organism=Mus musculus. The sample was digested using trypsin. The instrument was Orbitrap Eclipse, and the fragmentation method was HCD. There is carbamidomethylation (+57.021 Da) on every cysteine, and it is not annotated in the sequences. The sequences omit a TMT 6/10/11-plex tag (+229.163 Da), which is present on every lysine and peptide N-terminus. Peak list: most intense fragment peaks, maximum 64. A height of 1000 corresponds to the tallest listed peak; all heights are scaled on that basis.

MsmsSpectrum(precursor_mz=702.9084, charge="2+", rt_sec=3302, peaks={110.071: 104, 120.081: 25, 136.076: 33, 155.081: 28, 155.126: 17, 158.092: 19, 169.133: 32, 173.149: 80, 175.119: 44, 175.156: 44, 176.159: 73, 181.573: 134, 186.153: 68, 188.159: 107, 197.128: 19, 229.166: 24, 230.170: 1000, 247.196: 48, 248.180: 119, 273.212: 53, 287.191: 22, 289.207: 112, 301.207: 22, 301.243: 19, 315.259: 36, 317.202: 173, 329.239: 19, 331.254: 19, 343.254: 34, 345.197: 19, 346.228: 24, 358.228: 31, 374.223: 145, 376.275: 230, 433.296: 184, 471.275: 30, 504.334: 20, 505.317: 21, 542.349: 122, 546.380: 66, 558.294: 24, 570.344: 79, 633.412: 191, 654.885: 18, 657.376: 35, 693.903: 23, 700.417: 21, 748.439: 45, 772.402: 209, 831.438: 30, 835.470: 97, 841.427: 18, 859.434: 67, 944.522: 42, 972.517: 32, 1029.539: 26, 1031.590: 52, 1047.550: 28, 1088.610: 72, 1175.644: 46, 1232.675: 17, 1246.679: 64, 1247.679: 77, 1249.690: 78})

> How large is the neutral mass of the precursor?
By the relation M = (m/z − 1.00728) × 2, M is 1403.802 Da.

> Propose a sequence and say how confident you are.
SGPVSDSLGK (99%)

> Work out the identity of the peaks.
230.170 [cleaved tag]; 289.207 [a1]; 317.202 [b1]; 346.228 [a2]; 374.223 [b2]; 376.275 [y1]; 433.296 [y2]; 471.275 [b3]; 542.349 [a4]; 546.380 [y3]; 570.344 [b4]; 633.412 [y4]; 657.376 [b5]; 693.903 [parent-H2O++]; 748.439 [y5]; 772.402 [b6]; 831.438 [a7]; 835.470 [y6]; 841.427 [b7-H2O]; 859.434 [b7]; 944.522 [a8]; 972.517 [b8]; 1029.539 [b9]; 1031.590 [y8]; 1088.610 [y9]

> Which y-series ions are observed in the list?
y1, y2, y3, y4, y5, y6, y8 and y9.

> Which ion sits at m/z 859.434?
Peak at m/z 859.434, assigned b7: the first 7 residues (SGPVSDS), charge 1+.

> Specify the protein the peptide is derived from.
Death-inducer obliterator 1 (Dido1, Q8C9B9), residues 121 to 130.